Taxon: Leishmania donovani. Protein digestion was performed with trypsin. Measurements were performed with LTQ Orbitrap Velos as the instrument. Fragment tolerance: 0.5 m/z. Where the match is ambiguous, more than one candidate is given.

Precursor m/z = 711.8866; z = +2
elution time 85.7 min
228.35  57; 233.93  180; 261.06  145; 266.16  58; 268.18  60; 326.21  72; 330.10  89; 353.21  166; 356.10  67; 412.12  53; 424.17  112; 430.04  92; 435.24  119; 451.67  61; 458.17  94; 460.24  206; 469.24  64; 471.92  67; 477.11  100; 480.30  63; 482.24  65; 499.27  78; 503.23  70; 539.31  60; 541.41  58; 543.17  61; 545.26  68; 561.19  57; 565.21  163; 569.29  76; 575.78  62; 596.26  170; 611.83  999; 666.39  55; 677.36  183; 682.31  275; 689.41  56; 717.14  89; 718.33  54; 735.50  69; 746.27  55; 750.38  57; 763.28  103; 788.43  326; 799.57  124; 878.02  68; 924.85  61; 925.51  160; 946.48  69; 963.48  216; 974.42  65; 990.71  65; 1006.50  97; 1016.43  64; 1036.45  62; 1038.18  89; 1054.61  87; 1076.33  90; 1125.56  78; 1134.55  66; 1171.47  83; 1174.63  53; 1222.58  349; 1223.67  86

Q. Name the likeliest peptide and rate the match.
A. {"TVPAEHVNDLLSK": "99%"}

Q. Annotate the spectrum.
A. 233.93 -> y2, 330.10 -> y3-NH3, 460.24 -> y4, 480.30 -> b5-H2O, 611.83 -> y11^2+, 689.41 -> y6, 788.43 -> y7, 925.51 -> y8, 946.48 -> b9-NH3, 963.48 -> b9, 1036.45 -> y9-H2O, 1054.61 -> y9, 1076.33 -> b10, 1125.56 -> y10, 1171.47 -> b11-H2O, 1222.58 -> y11, 1223.67 -> y11 M+1